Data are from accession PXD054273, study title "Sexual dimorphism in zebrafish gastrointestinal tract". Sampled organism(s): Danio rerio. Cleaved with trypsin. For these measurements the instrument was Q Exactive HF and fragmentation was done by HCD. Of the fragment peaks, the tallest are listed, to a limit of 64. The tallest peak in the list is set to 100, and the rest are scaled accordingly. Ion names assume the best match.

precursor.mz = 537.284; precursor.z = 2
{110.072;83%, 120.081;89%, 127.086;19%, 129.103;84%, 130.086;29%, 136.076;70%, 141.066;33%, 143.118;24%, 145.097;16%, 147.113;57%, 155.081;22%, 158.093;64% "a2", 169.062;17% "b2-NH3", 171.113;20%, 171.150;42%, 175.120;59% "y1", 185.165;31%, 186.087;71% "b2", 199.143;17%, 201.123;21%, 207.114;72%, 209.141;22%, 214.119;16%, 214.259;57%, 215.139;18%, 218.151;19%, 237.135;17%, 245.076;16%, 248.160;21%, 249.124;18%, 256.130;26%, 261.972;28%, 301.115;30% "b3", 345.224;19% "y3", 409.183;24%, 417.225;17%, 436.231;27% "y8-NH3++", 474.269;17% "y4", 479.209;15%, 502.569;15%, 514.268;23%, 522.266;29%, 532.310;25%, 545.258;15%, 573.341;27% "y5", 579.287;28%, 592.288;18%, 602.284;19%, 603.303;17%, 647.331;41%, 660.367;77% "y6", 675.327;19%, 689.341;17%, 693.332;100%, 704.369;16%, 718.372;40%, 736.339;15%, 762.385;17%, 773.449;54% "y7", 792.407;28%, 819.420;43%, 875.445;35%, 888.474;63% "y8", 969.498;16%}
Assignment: NADLSVEGLR
Probability: 99%
Bonds covered: 7 of 9
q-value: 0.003
Source protein: Epiplakin isoform X1 (eppk1, A0AC58HX54)
Order not fixed by the main ion series: N1-A2, G8-L9
Probable co-eluting peptide: HVGDLGNVTADASGVAK, 3+, precursor 537.61. Ions: y1 147.11, y2 218.15, b2 237.14, b4 409.18, b5 522.27, y6 532.31, b6 579.29, b7 693.33, y8 718.37, y9 819.42